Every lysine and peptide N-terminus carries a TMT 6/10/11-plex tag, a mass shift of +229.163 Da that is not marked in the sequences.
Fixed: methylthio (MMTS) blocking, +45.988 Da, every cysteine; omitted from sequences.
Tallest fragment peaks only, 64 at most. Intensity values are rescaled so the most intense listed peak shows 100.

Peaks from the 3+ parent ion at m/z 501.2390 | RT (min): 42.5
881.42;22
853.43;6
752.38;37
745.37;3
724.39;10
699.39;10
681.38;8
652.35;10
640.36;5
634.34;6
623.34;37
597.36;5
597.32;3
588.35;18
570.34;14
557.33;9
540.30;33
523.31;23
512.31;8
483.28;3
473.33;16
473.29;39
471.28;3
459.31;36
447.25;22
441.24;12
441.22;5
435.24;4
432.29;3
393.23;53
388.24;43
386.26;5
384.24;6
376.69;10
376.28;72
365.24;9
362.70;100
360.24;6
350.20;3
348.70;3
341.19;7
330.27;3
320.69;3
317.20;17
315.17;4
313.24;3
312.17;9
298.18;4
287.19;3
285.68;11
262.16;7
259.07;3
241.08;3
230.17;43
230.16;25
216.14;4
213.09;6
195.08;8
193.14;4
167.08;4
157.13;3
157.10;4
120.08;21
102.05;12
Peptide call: YFT(ph)EEM(ox)K, 0.99
Modifications: phosphorylation on T3 and oxidation on M6
Calculated monoisotopic mass: 1500.6977 Da
Error: -1.7 ppm
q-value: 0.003
Observed mass: 1500.695 Da
Order not shown by the fragments: T3-E4
Fragment ions: {"imm. E": 102.05, "imm. F": 120.08, "y2-CH4SO++": 230.16, "whole tag": 230.17, "y2++": 262.16, "a1": 365.24, "y1": 376.28, "b1": 393.23, "y2-CH4SO": 459.31, "a2": 512.31, "y2": 523.31, "b2": 540.30, "y3-CH4SO": 588.35, "b3-H3PO4": 623.34, "y3-H2O": 634.34, "y3": 652.35, "b4-H3PO4": 752.38, "b5-H3PO4": 881.42}

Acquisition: Organism(s): Mus musculus. Sample details: strain: C57BL/6J; material: quadriceps muscle; extract: TiO2 phosphopeptide enrichment (acetyl-lysine flow-through); sex: female; mixed groups: young, aged, aged + Corylin, pooled reference. Digestion was done with trypsin. Analysis was carried out on Orbitrap Fusion Lumos.